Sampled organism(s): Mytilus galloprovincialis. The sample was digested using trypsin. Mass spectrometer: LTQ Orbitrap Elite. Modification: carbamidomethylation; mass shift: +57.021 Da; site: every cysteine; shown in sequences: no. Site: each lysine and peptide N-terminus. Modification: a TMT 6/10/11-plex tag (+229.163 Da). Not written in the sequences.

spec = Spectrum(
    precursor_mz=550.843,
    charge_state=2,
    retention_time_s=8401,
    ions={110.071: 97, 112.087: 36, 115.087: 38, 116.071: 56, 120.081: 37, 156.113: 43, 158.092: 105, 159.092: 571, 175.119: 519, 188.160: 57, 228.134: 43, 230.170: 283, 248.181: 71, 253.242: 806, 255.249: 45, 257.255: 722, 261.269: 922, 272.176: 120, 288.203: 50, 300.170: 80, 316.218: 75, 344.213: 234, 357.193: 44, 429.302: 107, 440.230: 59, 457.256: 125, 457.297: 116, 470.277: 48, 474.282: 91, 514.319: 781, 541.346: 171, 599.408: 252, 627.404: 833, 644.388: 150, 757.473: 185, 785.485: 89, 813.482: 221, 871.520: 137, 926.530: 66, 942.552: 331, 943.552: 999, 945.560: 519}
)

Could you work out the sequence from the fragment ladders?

Charge 2+ and m/z 550.843 put the neutral mass of the precursor at 1099.671 Da.

y series read C-terminus first; origin at water plus a proton (19.018):
y1 175.119: +156.101 = R
y2 288.203: +113.084 = L/I
y3 474.282: +186.079 = W
y5 644.388: +170.106 = a gap that fits A + V, or G + L/I (order open)
y6 757.473: +113.085 = L/I
How far from the last y ion to MH+? 343.21 = N with the terminal +229.16

b ions read from the N-terminal end; the starting point is a proton (1.007):
b1 344.213: +343.206 = N with the terminal +229.16
b2 457.297: +113.084 = L/I
b3 514.319: +57.022 = G
b4 627.404: +113.085 = L/I
b5 813.482: +186.078 = W
Mass difference, last b ion to MH+ minus H2O: 269.19 = a gap that fits L/I + R (order open)

The peptide comes out as NIGIWLR, calculated mass 1099.671 Da. The ladders do not distinguish L from I.

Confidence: very high
Peak labels: 175.119 is y1+, 288.203 is y2+, 474.282 is y3+, 644.388 is y5+, 757.473 is y6+, 344.213 is b1+, 457.297 is b2+, 514.319 is b3+, 627.404 is b4+, 813.482 is b5+, 158.092 is y1-NH3+, 457.256 is y3-NH3+, 316.218 is a1+, 429.302 is a2+, 599.408 is a4+, 785.485 is a5+, 272.176 is int. IW-CO, 300.170 is int. IW, 357.193 is int. GIW, 470.277 is int. IGIW, 112.087 is imm(R-NH3), 159.092 is imm(W), 230.170 is whole tag